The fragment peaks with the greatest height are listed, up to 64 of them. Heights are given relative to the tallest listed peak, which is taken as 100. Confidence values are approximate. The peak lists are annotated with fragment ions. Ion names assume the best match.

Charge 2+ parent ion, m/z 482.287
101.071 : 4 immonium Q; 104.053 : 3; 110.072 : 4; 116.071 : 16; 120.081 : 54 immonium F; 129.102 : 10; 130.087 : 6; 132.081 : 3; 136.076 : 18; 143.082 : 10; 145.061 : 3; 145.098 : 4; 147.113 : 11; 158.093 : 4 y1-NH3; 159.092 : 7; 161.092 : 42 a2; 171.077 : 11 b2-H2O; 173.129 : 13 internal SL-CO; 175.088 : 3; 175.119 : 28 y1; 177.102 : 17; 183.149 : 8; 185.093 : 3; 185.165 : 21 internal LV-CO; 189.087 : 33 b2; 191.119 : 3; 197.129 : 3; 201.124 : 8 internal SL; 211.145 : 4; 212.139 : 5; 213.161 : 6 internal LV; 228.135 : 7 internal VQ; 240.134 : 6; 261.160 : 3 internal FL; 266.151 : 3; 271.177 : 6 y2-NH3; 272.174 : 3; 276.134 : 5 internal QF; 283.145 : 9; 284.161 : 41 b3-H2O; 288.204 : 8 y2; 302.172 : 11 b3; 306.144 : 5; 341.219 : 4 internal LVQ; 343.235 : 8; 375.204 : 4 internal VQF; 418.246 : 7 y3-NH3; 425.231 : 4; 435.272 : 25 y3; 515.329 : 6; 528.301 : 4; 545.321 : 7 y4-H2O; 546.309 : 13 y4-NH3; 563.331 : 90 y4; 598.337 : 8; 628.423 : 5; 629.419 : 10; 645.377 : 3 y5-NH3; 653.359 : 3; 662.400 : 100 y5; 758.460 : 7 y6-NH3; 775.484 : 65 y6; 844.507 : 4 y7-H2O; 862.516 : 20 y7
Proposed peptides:
1. TSLVQFLR (prob. 0.99)
Theoretical neutral mass: 962.5549 Da
Matched intensity: 75%
Cleavages seen: 7 of 7
Observed mass: 962.559 Da
Order taken from the database: none

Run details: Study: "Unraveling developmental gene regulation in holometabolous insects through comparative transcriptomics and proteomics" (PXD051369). The analysed material came from Bombyx mori. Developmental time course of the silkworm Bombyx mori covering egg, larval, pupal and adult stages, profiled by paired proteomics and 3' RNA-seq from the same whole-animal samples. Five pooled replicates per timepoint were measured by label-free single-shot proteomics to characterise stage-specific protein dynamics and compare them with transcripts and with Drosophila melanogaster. Recorded for this sample: material: whole animal; time: pupa, day 3 post-pupation; stage: pupa. Protease used: trypsin. The mass spectrometer used was Orbitrap Exploris 480, with HCD as the fragmentation method.